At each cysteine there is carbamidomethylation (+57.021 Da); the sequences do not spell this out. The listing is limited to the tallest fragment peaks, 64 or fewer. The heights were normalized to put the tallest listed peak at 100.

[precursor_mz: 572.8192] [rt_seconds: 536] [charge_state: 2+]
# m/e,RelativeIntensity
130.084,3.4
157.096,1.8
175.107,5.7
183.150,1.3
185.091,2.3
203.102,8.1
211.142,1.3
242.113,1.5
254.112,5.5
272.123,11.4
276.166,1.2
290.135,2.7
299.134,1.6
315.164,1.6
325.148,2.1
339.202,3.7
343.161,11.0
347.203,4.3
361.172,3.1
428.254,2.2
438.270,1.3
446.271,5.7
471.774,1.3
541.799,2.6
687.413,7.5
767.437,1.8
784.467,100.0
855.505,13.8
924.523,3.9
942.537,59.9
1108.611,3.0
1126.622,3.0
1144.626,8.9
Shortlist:
1) TTSAPLQVATR	confident
Modified residues: none
Formula: C48H85N15O17
Error: -0.8 ppm
Explained intensity: 91%
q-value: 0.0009
From protein: Uncharacterized protein (CFBP3840_02901, A0A2K4WVV8)
Species: Pseudomonas syringae
Order taken from the database: L6-Q7, T10-R11
Interpreted peaks: 784.467 is y7, 942.537 is y9, 855.505 is y8, 272.123 is b3-H2O, 343.161 is b4-H2O, 1144.626 is prec, 203.102 is b2, 687.413 is y6, 175.107 is a2, 446.271 is y4, 347.203 is y3, 924.523 is y9-H2O, 339.202 is PLQ internal, 361.172 is b4, 290.135 is b3, 185.091 is b2-H2O, 428.254 is y8²⁺, 767.437 is y7-NH3, 183.150 is PL-CO internal, 211.142 is PL internal, 438.270 is PLQV internal, 471.774 is y9²⁺, 276.166 is y2

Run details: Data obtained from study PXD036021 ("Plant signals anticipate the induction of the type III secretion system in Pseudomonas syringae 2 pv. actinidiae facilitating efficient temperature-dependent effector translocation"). Organism: Pseudomonas syringae. Proteolysis was carried out with trypsin. MS/MS acquired on TripleTOF 5600.